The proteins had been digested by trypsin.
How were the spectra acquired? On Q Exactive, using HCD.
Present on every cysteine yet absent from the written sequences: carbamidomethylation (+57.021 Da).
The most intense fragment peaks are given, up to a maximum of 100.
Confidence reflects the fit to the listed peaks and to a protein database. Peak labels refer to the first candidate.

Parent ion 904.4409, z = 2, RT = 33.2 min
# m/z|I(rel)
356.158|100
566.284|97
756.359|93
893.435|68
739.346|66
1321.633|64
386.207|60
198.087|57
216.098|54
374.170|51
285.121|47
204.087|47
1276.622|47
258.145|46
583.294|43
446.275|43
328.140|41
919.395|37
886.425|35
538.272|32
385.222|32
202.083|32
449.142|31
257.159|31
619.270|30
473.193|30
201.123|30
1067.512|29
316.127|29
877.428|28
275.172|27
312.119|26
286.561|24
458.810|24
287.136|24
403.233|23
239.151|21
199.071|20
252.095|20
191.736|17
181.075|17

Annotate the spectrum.
198.087 [internal-SQ-H2O], 201.123 [internal-SI], 202.083 [internal-SN], 216.098 [internal-SQ], 257.159 [y2-H2O], 258.145 [y2-NH3], 275.172 [y2], 287.136 [b3], 316.127 [internal-SNN], 328.140 [internal-HW(kyn)], 356.158 [b4-H2O], 374.170 [b4], 385.222 [y3-H2O], 386.207 [y3-NH3], 403.233 [y3], 566.284 [y4], 739.346 [y5-NH3], 756.359 [y5], 893.435 [y6], 1321.633 [y10]

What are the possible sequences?
ASQSISNNLHW(kyn)YQQK
Confidence in the match: 0.90

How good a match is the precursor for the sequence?
Theory gives m/z 904.4397; the error is then +1.3 ppm.

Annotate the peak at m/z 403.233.
The identity of the m/z 403.233 peak is y3: the last 3 residues (QQK), charge 1+.

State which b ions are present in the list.
b3 and b4.